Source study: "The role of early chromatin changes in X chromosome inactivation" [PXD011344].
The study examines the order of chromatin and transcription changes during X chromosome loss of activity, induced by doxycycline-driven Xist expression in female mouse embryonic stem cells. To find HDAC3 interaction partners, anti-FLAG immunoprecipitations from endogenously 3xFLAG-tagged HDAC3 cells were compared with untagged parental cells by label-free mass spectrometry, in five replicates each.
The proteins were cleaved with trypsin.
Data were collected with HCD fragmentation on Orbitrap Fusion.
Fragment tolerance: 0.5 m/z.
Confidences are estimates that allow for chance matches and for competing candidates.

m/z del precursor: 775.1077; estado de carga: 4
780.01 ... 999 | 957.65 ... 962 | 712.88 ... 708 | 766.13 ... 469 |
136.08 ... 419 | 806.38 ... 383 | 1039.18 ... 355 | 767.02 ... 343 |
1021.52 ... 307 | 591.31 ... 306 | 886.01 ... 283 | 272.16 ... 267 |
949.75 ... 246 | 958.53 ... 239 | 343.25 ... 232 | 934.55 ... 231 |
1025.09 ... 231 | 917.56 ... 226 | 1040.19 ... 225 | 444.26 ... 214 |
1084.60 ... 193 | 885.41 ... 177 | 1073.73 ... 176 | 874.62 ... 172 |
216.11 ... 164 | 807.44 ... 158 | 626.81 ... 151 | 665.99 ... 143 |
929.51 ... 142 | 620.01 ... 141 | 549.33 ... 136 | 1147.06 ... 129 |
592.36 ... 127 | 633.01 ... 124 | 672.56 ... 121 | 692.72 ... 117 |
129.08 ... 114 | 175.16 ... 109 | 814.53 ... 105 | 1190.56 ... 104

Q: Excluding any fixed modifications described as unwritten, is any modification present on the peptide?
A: Modifications to report: none.

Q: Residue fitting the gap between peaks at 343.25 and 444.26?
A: They sit 101.01 apart, and that matches threonine (T) (residue mass 101.05).

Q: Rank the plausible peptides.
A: RGGYDGYRPSFSNTPNSGYSQSQFTAPR
Est. probability: 0.99

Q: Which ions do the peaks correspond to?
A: 129.08 is a1, 136.08 is immonium Y, 175.16 is y1, 272.16 is y2, 343.25 is y3, 444.26 is y4, 549.33 is b5, 591.31 is y5, 592.36 is y5 isotope, 620.01 is b17^3 or b11-18^2, 672.56 is b12^2, 780.01 is b14^2, 806.38 is y7, 807.44 is y7 isotope, 885.41 is b16^2, 934.55 is y8, 957.65 is b18^2, 1021.52 is y9, 1039.18 is b19^2

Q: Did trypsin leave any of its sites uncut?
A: Missed cleavage count: 1; located after R1.

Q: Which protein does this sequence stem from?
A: Caprin-1 (Caprin1, Q60865), residues 631 to 658.